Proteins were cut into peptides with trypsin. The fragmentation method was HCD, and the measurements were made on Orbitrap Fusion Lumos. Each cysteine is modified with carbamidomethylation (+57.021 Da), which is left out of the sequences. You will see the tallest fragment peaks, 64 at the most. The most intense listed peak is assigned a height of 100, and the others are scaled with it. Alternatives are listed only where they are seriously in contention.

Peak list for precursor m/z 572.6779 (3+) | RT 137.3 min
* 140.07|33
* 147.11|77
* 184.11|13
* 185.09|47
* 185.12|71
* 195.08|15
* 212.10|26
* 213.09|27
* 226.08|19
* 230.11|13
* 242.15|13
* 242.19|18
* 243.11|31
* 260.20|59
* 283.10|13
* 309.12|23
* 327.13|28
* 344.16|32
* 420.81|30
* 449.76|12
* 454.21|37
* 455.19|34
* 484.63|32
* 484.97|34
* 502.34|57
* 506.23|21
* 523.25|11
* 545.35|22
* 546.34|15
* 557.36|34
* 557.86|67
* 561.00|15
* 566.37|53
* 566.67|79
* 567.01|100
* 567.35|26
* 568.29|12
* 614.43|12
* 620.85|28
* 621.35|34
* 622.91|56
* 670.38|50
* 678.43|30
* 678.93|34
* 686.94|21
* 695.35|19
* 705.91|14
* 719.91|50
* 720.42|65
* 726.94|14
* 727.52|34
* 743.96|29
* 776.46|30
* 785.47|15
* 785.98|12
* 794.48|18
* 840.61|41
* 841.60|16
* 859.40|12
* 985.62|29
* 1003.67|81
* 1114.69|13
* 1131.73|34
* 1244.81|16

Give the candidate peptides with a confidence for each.
QTNQLQYLLRVVLK - 0.99

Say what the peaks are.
{"y1+": 147.11, "b2-H2O+": 212.10, "b2-NH3+": 213.09, "b2+": 230.11, "internal QL": 242.15, "y2-H2O+": 242.19, "internal NQ": 243.11, "y2+": 260.20, "b3-NH3+": 327.13, "b3+": 344.16, "y7++": 420.81, "b4-H2O+": 454.21, "b4-NH3+": 455.19, "y8++": 502.34, "internal YLLR": 546.34, "y9-NH3++": 557.86, "y9++": 566.37, "parent-H2O+++": 566.67, "parent-NH3+++": 567.01, "y5+": 614.43, "b10-H2O++": 620.85, "b10-H2O++ 13C": 621.35, "y10++": 622.91, "b11-H2O++": 670.38, "y11-NH3++": 678.43, "y11-NH3++ 13C": 678.93, "y11++": 686.94, "b6-H2O+": 695.35, "b12-H2O++": 719.91, "b12-H2O++ 13C": 720.42, "y6+": 727.52, "y12++": 743.96, "b13-H2O++": 776.46, "b13++": 785.47, "y13++": 794.48, "y7+": 840.61, "b7-NH3+": 859.40, "y8+": 1003.67, "y9-NH3+": 1114.69, "y9+": 1131.73, "y10+": 1244.81}

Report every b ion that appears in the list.
b2, b3 and b13.